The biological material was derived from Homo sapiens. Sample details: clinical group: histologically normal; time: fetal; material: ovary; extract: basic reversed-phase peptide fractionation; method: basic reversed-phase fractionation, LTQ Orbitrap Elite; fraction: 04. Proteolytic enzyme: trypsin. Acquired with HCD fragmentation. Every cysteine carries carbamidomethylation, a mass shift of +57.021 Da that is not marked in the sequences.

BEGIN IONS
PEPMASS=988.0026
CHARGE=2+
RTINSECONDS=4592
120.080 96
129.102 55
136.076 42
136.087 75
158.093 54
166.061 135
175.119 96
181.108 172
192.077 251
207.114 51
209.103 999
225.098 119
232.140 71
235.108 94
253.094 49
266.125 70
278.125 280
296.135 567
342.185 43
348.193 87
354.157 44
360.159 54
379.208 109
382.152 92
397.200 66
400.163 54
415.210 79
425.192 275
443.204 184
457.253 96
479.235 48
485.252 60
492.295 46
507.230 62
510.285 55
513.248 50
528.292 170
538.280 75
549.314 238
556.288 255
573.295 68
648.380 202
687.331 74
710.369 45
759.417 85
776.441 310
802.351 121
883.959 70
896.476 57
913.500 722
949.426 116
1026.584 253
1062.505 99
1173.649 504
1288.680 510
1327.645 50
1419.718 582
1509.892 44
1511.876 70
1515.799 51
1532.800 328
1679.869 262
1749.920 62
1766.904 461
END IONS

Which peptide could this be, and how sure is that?
AHSFLMDFIHQVGLFGR
Certainty: very high

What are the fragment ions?
209.103: b2 | 913.500: y8 | 1419.718: y12 | 296.135: b3 | 1288.680: y11 | 1173.649: y10 | 1766.904: y15 | 1532.800: y13 | 776.441: y7 | 278.125: b3-18 | 425.192: b4-18 | 1679.869: y14 | 556.288: b5 | 1026.584: y9 | 549.314: y5 | 648.380: y6 | 443.204: b4 | 181.108: a2 | 528.292: a5 | 802.351: b7 | 225.098: internal HS | 949.426: b8 | 379.208: y3 | 1062.505: b9 | 120.080: imm. F | 175.119: y1 | 457.253: y8^2 | 235.108: internal SF | 348.193: internal SFL | 759.417: y7-17 | 415.210: a4 | 538.280: b5-18 | 687.331: b6 | 232.140: y2 | 883.959: y15^2 | 266.125: internal HQ | 507.230: internal FLMD | 485.252: internal HSFL | 896.476: y8-17 | 158.093: y1-17 | 360.159: internal LMD | 207.114: internal SF-28 | 513.248: internal DFIH | 479.235: internal SFLM | 492.295: y4 | 710.369: y12^2

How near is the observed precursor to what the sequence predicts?
m/z calculated: 988.0040. Resulting error: -1.4 ppm.